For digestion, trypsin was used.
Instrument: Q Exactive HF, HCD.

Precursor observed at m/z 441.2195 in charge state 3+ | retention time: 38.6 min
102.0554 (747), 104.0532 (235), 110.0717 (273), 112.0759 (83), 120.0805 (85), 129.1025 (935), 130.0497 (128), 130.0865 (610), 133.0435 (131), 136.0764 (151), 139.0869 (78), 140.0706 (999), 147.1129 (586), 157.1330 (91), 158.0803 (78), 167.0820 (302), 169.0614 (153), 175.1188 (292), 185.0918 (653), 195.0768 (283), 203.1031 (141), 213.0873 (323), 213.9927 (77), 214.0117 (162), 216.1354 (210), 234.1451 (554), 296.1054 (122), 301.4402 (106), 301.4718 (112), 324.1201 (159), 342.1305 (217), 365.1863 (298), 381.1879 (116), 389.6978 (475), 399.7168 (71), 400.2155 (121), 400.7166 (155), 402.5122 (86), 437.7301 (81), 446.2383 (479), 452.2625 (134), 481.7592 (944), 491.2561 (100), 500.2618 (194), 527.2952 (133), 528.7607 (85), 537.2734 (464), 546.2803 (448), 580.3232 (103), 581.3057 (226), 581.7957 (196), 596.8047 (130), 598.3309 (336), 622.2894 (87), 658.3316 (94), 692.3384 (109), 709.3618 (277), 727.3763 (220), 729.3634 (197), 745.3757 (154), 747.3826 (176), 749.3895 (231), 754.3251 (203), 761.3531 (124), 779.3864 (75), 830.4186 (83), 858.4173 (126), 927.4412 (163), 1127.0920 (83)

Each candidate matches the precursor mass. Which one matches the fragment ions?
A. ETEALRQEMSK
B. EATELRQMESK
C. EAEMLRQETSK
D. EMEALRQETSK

Option A, ETEALRQEMSK. Matched b and y ions stand at 9 for A, 6 for B, 4 for C and 4 for D.

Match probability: 99%
Peak identities: a1 = 102.06 | imm. M = 104.05 | y1-H2O = 129.10 | y1-NH3 = 130.09 | y1 = 147.11 | a2 = 203.10 | b2-H2O = 213.09 | y2-H2O = 216.14 | y2 = 234.15 | b3-H2O = 342.13 | y3 = 365.19 | y6-NH3(2+) = 381.19 | y6(2+) = 389.70 | y7-NH3(2+) = 437.73 | y7(2+) = 446.24 | y8(2+) = 481.76 | int(LRQE) = 527.30 | y9-H2O(2+) = 537.27 | y9(2+) = 546.28 | y10(2+) = 596.80 | y5 = 622.29